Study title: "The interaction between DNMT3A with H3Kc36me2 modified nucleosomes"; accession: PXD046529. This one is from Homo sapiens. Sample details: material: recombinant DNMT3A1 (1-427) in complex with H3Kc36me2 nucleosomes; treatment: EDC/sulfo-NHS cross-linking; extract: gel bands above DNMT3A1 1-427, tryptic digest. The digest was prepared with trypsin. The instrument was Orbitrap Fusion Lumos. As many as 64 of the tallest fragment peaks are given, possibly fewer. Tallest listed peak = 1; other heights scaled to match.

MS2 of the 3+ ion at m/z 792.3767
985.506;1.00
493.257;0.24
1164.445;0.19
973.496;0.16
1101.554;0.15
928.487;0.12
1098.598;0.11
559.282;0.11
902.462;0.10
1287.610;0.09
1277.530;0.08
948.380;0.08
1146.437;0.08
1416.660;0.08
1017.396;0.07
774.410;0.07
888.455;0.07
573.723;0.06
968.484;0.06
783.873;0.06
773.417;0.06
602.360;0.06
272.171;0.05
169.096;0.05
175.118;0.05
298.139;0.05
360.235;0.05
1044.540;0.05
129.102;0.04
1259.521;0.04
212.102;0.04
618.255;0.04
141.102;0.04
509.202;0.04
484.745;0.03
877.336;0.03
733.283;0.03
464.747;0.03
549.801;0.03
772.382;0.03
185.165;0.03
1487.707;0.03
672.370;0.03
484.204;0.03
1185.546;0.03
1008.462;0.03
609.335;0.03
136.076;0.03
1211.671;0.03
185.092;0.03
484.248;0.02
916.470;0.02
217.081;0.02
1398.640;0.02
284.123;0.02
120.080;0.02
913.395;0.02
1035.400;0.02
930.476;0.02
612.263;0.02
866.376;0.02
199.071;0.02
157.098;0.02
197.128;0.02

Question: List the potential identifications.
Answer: SPSM[+15.9949]AQDSGASELLPNGDLEK[+57.0215]R - strong, 85%; alternatively something unlisted - very weak, 15%

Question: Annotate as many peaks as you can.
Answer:
* 157.098 = a2
* 175.118 = y1
* 185.092 = b2
* 199.071 = int(SE-H2O)
* 212.102 = int(PN)
* 217.081 = int(SE)
* 360.235 = y2
* 484.248 = y8-H2O²⁺
* 484.745 = y8-NH3²⁺
* 493.257 = y8²⁺
* 549.801 = y9²⁺
* 602.360 = y4
* 618.255 = b6
* 733.283 = b7
* 774.410 = y6
* 877.336 = b9
* 888.455 = y7
* 948.380 = b10
* 968.484 = y8-NH3
* 985.506 = y8
* 1017.396 = b11-H2O
* 1035.400 = b11
* 1098.598 = y9
* 1146.437 = b12-H2O
* 1164.445 = b12
* 1211.671 = y10
* 1259.521 = b13-H2O
* 1277.530 = b13

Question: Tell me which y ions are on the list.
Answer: y1, y2, y4, y6, y7, y8, y9 and y10.